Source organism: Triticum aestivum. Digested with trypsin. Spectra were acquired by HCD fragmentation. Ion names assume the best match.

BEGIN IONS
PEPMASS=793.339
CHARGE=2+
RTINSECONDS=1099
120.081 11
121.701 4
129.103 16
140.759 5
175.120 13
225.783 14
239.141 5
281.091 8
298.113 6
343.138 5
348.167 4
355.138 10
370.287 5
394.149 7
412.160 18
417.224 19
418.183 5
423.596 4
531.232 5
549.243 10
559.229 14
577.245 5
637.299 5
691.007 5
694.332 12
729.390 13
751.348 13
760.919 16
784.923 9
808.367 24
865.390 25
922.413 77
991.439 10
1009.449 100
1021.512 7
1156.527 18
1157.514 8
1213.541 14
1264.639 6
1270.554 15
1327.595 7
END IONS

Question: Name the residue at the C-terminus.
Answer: It is arginine (R).

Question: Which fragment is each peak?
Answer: 120.081 -> imm(F) | 175.120 -> y1 | 298.113 -> b5-H2O | 355.138 -> b6-H2O | 412.160 -> b7-H2O | 417.224 -> y4 | 549.243 -> a8 | 559.229 -> b8-H2O | 577.245 -> b8 | 637.299 -> y6 | 694.332 -> y7 | 751.348 -> y8 | 808.367 -> y9 | 865.390 -> y10 | 922.413 -> y11 | 991.439 -> y12-H2O | 1009.449 -> y12 | 1156.527 -> y13 | 1213.541 -> y14 | 1270.554 -> y15 | 1327.595 -> y16

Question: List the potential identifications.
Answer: SGGGGGGFSGGGGGGYGGQR (0.99)

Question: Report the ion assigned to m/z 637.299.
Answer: The ion y6 gives the peak at m/z 637.299; it corresponds to the last 6 residues (GYGGQR), charge 1+.

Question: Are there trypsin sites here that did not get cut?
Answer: Missed sites: 0.

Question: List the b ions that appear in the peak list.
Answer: b8.

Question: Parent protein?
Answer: Low temperature-responsive RNA-binding protein (LTR, A0A9R1N1E5), residues 87 to 106.